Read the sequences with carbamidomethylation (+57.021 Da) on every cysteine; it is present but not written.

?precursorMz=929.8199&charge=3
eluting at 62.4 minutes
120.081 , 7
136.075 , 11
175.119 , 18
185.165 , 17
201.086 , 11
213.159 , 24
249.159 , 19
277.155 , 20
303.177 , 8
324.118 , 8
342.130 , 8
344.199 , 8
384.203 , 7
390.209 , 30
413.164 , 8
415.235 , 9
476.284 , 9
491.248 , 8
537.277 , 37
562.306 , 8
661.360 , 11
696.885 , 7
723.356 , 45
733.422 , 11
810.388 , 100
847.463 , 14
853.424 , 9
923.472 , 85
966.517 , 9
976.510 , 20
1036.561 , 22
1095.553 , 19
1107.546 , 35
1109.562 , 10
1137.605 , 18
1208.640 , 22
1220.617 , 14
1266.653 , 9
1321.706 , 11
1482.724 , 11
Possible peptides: {"VLMAFYQLEILAEETILSWFSQR": "99%"}
Modified residues: none
Calculated monoisotopic mass: 2786.4353 Da
Explained intensity: 69%
Bond coverage: 18 of 22
Observed mass: 2786.438 Da
Peaks accounted for:
- immonium F, 120.08
- immonium Y, 136.08
- y1, 175.12
- a2, 185.17
- AE internal, 201.09
- b2, 213.16
- y2, 303.18
- b3, 344.20
- y3, 390.21
- b4, 415.24
- y4, 537.28
- b5, 562.31
- y5, 723.36
- y6, 810.39
- b7, 853.42
- y7, 923.47
- b8, 966.52
- y8, 1036.56
- b9, 1095.55
- y9, 1137.61
- b10, 1208.64
- y10, 1266.65

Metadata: The sample material stems from Homo sapiens. Proteins were proteolysed with trypsin. Fragmentation used: HCD.